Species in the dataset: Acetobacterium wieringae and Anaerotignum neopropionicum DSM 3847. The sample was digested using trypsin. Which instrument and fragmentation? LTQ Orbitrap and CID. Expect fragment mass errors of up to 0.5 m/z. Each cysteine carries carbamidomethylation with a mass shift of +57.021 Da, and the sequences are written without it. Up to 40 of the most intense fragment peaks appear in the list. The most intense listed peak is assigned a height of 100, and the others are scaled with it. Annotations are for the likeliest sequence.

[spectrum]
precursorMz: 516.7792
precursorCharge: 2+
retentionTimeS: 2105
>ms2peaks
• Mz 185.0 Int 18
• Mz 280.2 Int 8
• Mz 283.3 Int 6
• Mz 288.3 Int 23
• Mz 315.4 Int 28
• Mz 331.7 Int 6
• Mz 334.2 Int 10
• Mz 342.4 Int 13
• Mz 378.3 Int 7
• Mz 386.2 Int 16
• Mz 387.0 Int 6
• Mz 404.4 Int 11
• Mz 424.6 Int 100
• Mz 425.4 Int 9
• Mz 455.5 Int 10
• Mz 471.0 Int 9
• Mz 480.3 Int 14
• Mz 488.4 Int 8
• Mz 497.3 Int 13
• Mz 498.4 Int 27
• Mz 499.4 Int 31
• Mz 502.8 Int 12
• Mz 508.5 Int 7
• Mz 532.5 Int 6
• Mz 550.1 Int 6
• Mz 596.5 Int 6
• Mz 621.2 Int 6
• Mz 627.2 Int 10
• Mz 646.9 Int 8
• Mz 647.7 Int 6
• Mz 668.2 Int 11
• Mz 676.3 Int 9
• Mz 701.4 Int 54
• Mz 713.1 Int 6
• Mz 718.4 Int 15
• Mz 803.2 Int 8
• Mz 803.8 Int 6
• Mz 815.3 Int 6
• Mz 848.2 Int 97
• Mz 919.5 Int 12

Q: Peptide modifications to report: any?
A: None to report.

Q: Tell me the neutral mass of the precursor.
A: A neutral mass of 1031.544 Da follows from (m/z − 1.00728) × 2.

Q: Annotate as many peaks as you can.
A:
  185.0 b2
  315.4 y3
  342.4 y6-H2O++
  386.2 y4
  424.6 y7++
  497.3 y5-H2O
  701.4 y6
  718.4 b6
  815.3 b7
  848.2 y7
  919.5 y8

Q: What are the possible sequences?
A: LAFWEAPAK
Posterior probability: 0.99
Competing matches: none in contention

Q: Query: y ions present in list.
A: y3, y4, y6, y7 and y8.